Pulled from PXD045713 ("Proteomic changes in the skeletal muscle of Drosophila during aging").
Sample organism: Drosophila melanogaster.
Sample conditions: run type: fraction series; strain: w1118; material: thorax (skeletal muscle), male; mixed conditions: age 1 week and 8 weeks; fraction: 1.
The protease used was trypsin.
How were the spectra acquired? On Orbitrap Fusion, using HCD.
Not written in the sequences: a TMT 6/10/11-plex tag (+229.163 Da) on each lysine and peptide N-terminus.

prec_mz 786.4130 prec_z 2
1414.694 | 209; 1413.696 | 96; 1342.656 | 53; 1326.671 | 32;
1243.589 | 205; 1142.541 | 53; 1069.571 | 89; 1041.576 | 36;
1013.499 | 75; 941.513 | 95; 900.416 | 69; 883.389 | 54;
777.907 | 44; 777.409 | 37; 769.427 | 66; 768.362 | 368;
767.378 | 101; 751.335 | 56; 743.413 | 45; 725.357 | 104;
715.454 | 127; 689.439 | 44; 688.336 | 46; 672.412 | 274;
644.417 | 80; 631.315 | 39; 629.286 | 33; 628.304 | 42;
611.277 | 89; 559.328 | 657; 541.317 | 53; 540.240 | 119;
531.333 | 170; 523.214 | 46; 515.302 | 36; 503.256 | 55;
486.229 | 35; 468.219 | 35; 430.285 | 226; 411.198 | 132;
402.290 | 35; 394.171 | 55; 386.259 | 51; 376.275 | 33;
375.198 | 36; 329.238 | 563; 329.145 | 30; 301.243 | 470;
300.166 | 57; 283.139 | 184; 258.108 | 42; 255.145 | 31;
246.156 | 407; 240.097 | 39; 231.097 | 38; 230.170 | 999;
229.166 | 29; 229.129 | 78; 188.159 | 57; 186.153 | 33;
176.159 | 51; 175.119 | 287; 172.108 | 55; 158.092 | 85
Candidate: VTEIDPGQQEAR, 99%
Chemical formula: C63[13C]4H111N18[15N]O24
Calculated mass: 1570.8154 Da
Precursor mass error: -2.5 ppm
Share of listed intensity explained: 83%
Backbone bonds with an ion: 10 of 11
From protein: Tetratricopeptide repeat protein 1 (Ttc1, Q9VEV3)
Residues: 193-204
Taxon: Drosophila melanogaster
What each peak is: [(175.119, "y1"), (246.156, "y2"), (375.198, "y3"), (503.256, "y4"), (631.315, "y5"), (688.336, "y6"), (900.416, "y8"), (1013.499, "y9"), (1142.541, "y10"), (1243.589, "y11"), (329.238, "b1"), (430.285, "b2"), (559.328, "b3"), (672.412, "b4"), (941.513, "b7"), (1069.571, "b8"), (1326.671, "b10"), (158.092, "y1-NH3"), (229.129, "y2-NH3"), (486.229, "y4-NH3"), (767.378, "y7-H2O"), (768.362, "y7-NH3"), (883.389, "y8-NH3"), (541.317, "b3-H2O"), (769.427, "b5-H2O"), (301.243, "a1"), (402.290, "a2"), (531.333, "a3"), (644.417, "a4"), (1041.576, "a8"), (777.409, "precursor-H2O^2+"), (777.907, "precursor-NH3^2+"), (231.097, "TE internal"), (240.097, "QE-H2O internal"), (258.108, "QE internal"), (283.139, "PGQ internal"), (329.145, "QEA internal"), (411.198, "PGQQ internal"), (540.240, "PGQQE internal"), (611.277, "PGQQEA internal"), (230.170, "intact tag")]